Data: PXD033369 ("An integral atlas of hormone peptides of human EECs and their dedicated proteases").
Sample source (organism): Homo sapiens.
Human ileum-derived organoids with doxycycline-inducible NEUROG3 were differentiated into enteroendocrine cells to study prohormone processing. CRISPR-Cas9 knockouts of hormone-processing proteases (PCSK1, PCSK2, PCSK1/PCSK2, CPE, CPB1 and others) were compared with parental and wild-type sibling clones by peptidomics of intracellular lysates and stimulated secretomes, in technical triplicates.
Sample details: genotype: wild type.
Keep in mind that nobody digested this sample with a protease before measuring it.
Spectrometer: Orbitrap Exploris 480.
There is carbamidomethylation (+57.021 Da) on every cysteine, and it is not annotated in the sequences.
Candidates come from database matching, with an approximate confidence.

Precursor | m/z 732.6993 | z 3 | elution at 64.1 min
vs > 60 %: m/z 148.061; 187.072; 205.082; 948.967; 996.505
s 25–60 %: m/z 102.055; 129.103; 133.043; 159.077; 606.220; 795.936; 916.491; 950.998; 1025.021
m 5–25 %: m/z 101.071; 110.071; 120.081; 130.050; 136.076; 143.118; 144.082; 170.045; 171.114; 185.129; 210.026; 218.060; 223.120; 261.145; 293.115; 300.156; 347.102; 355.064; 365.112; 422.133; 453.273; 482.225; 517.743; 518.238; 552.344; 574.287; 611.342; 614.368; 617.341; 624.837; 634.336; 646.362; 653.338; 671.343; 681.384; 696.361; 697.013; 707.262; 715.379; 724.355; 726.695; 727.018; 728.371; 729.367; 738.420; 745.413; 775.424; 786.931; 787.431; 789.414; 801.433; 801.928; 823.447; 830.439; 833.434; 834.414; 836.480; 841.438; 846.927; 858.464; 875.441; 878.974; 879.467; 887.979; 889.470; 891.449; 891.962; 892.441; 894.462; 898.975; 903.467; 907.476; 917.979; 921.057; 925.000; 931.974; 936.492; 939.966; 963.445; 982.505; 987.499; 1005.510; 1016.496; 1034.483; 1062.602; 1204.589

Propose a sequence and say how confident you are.
1. DAIDGERLKHLIQTPSGCGE	0.99

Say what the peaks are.
  101.071 immonium Q
  102.055 immonium E
  110.071 immonium H
  130.050 y1-H2O+
  133.043 immonium C(cam)
  148.061 y1+
  159.077 a2+
  185.129 internal AI
  187.072 b2+
  205.082 y2+
  218.060 internal GC
  300.156 b3+
  347.102 y3-H2O+
  365.112 y3+
  422.133 y4+
  606.220 y6+
  624.837 b11++
  681.384 b12++
  707.262 y7+
  726.695 prec-H2O+++
  727.018 prec-NH3+++
  745.413 b13++
  786.931 b14-H2O++
  787.431 b14-H2O++ 13C
  789.414 y14-H2O++
  795.936 b14++
  878.974 b16-H2O++
  879.467 b16-NH3++
  887.979 b16++
  891.449 y16++
  907.476 b17-H2O++
  916.491 b17++
  939.966 y17-H2O++
  948.967 y17++
  987.499 b18-H2O++
  996.505 b18++
  1005.510 y18++
  1016.496 b19-NH3++
  1025.021 b19++